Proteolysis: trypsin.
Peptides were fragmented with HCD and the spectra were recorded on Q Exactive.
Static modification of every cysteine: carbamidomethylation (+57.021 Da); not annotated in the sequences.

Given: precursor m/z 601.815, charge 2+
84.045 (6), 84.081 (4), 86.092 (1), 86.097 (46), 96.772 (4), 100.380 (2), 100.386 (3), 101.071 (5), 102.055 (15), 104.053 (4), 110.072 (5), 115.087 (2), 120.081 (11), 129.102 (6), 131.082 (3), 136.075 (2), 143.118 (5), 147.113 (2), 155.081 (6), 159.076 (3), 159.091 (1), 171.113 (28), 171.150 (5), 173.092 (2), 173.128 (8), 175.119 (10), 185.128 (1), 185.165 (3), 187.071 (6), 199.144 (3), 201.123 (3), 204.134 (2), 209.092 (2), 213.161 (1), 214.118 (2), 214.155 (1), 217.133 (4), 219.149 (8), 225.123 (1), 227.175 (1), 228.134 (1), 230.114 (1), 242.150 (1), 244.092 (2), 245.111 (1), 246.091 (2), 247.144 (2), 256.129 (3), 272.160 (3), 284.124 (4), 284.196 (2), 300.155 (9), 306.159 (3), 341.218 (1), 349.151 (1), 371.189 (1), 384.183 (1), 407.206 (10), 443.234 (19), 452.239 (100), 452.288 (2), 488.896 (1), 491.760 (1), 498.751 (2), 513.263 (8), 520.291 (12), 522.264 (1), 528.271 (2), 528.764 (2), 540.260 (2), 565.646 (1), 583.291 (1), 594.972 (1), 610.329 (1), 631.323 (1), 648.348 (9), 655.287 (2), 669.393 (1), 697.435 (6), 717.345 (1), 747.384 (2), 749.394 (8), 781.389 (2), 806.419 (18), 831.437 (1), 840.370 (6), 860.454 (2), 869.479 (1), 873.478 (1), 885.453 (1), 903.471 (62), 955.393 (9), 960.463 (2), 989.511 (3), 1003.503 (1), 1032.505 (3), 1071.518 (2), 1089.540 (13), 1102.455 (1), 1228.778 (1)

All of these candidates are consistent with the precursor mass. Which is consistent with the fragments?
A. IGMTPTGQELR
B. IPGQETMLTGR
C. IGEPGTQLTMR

C - IGEPGTQLTMR.

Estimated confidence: 99%
Fragment assignments: 84.05 (immonium E-H2O) | 86.10 (immonium L/I) | 101.07 (immonium Q) | 102.06 (immonium E) | 104.05 (immonium M) | 131.08 (int. GT-CO) | 143.12 (a2) | 155.08 (int. PG) | 159.08 (int. GT) | 171.11 (b2) | 175.12 (y1) | 187.07 (int. GE) | 214.16 (int. QL-CO) | 230.11 (int. TQ) | 242.15 (int. QL) | 256.13 (int. PGT) | 272.16 (a3) | 284.12 (int. GEP) | 300.16 (b3) | 306.16 (y2) | 407.21 (y3) | 443.23 (y8-H2O(2+)) | 452.24 (y8(2+)) | 520.29 (y4) | 631.32 (y5-NH3) | 648.35 (y5) | 749.39 (y6) | 806.42 (y7) | 885.45 (y8-H2O) | 903.47 (y8) | 1032.51 (y9) | 1071.52 (y10-H2O) | 1089.54 (y10)